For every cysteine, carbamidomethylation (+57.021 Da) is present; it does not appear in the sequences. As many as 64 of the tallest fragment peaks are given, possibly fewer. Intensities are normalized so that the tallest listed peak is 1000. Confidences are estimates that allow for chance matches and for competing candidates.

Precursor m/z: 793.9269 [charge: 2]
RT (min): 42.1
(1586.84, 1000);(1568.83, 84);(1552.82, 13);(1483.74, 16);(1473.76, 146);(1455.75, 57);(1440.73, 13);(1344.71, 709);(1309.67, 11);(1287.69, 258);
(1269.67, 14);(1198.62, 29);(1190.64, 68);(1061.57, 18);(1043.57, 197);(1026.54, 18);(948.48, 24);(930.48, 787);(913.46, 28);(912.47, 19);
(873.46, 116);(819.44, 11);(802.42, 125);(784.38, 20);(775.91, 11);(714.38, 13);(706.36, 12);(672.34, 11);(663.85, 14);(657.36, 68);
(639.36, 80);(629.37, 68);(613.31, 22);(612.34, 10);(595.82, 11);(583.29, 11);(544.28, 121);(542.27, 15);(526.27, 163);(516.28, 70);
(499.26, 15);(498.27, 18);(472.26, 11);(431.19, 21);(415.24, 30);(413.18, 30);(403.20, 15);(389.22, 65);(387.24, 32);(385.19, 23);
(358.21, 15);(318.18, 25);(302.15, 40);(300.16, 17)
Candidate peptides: {"IEGPFLGAYIHAGNK": "99%"}
Mods: none; Precursor error: +8.8 ppm; Residues whose order the peaks leave open: none
Fragment annotation:
1586.84,p
930.48,y9
1344.71,y13
1287.69,y12
1043.57,y10
526.27,y5
1473.76,y14
802.42,y7
544.28,b5
873.46,y8
639.36,y6
516.28,a5
629.37,a6
1190.64,y11
657.36,b6
389.22,y4
1455.75,y14-18
302.15,internal GPF
415.24,internal GPFL
1198.62,b11
913.46,y9-17
318.18,y3
948.48,b9
431.19,internal EGPF
1026.54,y10-17
1061.57,b10
300.16,b3
358.21,internal PFL
1269.67,b12
663.85,b13^2
714.38,b7
1440.73,b14
595.82,y11^2

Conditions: The sample originates from Chryseobacterium nematophagum. Sample conditions: material: culture supernatant (secreted proteins); time: overnight culture; extract: TCA precipitation. Peptides were produced with trypsin as the protease. Tandem mass spectra were obtained on timsTOF HT.